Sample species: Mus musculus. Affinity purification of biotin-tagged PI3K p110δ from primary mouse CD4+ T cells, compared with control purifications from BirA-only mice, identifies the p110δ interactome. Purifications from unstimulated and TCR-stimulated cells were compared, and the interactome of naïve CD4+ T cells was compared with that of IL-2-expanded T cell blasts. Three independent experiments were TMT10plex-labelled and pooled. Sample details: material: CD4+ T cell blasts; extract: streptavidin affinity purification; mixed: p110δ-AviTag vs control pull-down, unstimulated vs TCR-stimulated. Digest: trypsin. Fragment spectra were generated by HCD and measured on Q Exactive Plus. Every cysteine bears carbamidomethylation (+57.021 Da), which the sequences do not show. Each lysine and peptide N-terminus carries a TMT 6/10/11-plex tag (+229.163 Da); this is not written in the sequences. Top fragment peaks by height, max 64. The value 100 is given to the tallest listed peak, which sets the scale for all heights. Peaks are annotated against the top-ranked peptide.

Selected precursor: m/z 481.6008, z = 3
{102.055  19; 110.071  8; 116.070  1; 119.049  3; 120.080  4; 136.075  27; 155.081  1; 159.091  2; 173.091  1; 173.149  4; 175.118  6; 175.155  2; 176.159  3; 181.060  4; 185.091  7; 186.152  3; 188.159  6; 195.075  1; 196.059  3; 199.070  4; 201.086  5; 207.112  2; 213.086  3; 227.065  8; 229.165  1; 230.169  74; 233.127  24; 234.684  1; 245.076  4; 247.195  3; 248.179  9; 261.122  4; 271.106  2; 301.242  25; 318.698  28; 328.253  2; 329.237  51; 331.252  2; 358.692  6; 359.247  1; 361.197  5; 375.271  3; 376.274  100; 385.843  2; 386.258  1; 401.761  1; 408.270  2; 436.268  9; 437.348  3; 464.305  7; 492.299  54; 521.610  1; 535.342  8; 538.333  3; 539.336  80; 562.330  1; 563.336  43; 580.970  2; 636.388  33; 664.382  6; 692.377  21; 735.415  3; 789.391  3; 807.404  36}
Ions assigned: 376.274 is y1 +K | 539.336 is y2 +Y | 636.388 is y3 +P | 318.698 is y3++ | 329.237 is b1 +V | 492.299 is b2 +Y | 563.336 is b3 +A | 692.377 is b4 +E | 807.404 is b5 +D | 359.247 is y1-NH3 | 789.391 is b5-H2O | 301.242 is a1 | 464.305 is a2 | 535.342 is a3 | 664.382 is a4 | 173.091 is int(AE-CO) | 185.091 is int(DP-CO) | 201.086 is int(AE) | 213.086 is int(DP) | 227.065 is int(ED-H2O) | 233.127 is int(PY-CO) | 245.076 is int(ED) | 261.122 is int(PY) | 102.055 is Imm-E | 136.075 is Imm-Y | 230.169 is whole tag
Rank 1: VYAEDPYK (0.99)
Molecular formula: C62[13C]8H105N11[15N]2O19 | Monoisotopic mass: 1441.7859 Da | Mass error: -3.7 ppm | Explained intensity: 85% | Bonds covered: 7 of 7 | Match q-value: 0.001 | Protein: Propionyl-CoA carboxylase alpha chain, mitochondrial (Pcca, Q91ZA3) | Organism: Mus musculus | Order taken from the database: none